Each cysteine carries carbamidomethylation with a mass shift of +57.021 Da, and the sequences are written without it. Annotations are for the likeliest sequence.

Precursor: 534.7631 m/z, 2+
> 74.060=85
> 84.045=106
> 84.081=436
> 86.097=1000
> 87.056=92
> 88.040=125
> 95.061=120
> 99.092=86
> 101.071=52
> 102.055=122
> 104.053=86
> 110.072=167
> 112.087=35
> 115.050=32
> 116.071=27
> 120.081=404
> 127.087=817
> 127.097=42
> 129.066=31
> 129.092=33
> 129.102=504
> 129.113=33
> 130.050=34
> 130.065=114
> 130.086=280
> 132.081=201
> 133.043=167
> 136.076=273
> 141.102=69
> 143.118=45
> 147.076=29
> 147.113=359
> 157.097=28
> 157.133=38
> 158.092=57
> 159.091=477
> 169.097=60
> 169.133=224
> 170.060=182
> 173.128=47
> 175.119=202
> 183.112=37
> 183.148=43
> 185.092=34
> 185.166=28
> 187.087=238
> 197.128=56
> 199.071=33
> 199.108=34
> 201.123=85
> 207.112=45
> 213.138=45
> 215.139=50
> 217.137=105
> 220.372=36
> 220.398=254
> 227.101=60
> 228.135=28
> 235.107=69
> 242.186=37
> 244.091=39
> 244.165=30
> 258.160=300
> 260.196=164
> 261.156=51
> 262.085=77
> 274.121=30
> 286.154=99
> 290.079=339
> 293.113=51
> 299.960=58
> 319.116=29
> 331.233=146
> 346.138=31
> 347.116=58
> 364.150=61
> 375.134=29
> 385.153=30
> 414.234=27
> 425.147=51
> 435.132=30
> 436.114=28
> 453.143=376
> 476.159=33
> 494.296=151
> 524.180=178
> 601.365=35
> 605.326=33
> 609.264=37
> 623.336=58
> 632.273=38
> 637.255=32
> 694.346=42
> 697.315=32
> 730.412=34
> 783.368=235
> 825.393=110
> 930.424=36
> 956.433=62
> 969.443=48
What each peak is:
mz,ion
86.097,L/I immonium
129.102,y1-H2O
159.091,W immonium
84.081,K-NH3 immonium
453.143,internal CEY
147.113,y1
258.160,a2
130.086,y1-NH3
136.076,Y immonium
783.368,y6
524.180,internal CEYA
133.043,C(cam) immonium
260.196,y2
494.296,y4
331.233,y3
102.055,E immonium
84.045,E-H2O immonium
286.154,b2
364.150,internal EYA
623.336,y5
969.443,y7
242.186,y2-H2O
476.159,internal WCE
605.326,y5-H2O
346.138,internal EYA-H2O
435.132,internal CEY-H2O
Putative peptide: VWCEYALK
ID confidence: 99%
Could also be: nothing close
PTMs: only the fixed ones; Monoisotopic mass: 1067.5110 Da; Error: +0.6 ppm; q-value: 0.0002; Species: Plasmodium falciparum; Precursor neutral mass: 1067.512 Da; Residues the ladder does not order: none

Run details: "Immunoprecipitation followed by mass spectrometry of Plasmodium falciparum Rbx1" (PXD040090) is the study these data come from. The sample was taken from Plasmodium falciparum 3D7. Experimental condition: genotype: episomal PfRbx1-myc expression; treatment: Myc-Trap immunoprecipitation; extract: anti-Myc immunoprecipitate eluate. The protease used was trypsin. Instrument = Q Exactive HF; fragmentation = HCD.